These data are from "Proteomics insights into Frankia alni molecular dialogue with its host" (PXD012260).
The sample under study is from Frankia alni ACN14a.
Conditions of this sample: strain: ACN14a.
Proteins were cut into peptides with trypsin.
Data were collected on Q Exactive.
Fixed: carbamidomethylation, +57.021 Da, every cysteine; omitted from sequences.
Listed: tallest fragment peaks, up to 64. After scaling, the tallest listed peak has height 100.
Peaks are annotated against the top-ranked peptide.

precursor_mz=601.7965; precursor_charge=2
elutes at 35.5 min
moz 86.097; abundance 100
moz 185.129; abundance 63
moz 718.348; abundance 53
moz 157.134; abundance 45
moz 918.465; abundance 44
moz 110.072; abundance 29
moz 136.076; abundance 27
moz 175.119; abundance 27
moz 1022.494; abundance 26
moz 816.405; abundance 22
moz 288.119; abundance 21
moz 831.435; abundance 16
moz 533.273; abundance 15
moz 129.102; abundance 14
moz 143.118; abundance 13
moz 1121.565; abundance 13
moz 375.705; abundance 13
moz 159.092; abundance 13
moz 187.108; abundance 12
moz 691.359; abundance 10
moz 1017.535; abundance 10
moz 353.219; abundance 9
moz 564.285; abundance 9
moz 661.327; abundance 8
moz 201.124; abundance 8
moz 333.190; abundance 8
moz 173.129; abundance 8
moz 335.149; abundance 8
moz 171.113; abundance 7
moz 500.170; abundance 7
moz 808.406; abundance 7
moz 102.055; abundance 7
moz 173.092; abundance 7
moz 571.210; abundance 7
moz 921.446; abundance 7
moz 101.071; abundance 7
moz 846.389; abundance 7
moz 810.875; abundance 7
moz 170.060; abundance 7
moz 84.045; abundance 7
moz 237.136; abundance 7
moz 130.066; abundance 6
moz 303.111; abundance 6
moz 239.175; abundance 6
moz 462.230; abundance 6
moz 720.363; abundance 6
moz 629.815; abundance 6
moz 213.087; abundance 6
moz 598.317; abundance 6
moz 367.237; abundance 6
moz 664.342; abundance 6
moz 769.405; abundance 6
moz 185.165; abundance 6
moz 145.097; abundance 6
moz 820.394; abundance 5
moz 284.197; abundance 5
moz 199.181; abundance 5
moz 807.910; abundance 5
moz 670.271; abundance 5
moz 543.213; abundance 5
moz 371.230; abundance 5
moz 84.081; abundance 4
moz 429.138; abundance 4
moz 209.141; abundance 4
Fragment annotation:
175.12 y_1
335.15 y_2
816.41 y_7
173.09 b_2
288.12 b_3
145.10 a_2
367.24 internal PIVG
86.10 imm(L/I)
Sequence: TADVPIVGDCR [95%]
Modified residues: only the fixed ones | Theoretical neutral mass: 1201.5761 Da | Mass error: +1.9 ppm | Cleavages seen: 5 of 10 | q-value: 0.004 | Protein match: Acetolactate synthase (ilvI, Q0RDI6) | Precursor neutral mass: 1201.578 Da | Residues whose order the peaks leave open: T1-A2, P5-D9
Further peaks fit a co-eluting peptide: IAACMHVTTESANLMR (3+), giving b_2 185.13, y_6 691.36, y_7 820.39, y_8 921.45, y_9 1022.49, y_10 1121.57